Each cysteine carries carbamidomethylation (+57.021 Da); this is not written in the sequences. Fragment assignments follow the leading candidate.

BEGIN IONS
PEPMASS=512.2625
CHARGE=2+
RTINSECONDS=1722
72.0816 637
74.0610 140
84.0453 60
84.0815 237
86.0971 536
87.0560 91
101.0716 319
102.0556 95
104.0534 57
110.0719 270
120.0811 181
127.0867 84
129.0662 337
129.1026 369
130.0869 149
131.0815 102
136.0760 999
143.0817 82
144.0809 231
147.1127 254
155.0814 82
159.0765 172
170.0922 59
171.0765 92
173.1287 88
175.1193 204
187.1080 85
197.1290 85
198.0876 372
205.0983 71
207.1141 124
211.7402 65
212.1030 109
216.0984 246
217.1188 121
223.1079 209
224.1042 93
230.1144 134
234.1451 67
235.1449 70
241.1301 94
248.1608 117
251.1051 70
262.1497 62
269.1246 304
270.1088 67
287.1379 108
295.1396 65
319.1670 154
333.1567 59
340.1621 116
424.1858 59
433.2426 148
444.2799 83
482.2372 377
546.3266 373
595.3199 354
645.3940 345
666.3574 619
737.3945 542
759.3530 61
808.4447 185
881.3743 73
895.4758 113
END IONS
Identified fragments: {"136.0760": "imm Y", "666.3574": "y6", "737.3945": "y7", "86.0971": "imm L/I", "482.2372": "y4", "198.0876": "b3-H2O", "595.3199": "y5", "129.0662": "b2", "101.0716": "a2", "269.1246": "b4-H2O", "216.0984": "b3", "175.1193": "y1", "159.0765": "int AS", "230.1144": "int ASA", "340.1621": "b5-H2O", "895.4758": "y9", "212.1030": "int ASA-H2O", "287.1379": "b4", "131.0815": "int AS-CO", "143.0817": "int AA", "262.1497": "y2"}
What it could be:
  GASAAALYGSR: high
Molecular formula: C43H70N14O15; Calculated mass: 1022.5145 Da; Bond coverage: 8 of 10; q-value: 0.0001; Neutral mass: 1022.510 Da; Order taken from the database: G1-A2, Y8-G9

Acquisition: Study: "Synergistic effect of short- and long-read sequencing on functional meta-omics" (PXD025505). Sample details: organism: human gut metagenome; material: feces; clinical group: healthy; extract: protein fraction from sequential DNA/RNA/protein extraction, in-gel tryptic digest. Cleaved with trypsin. Measurements were performed with Q Exactive HF as the instrument.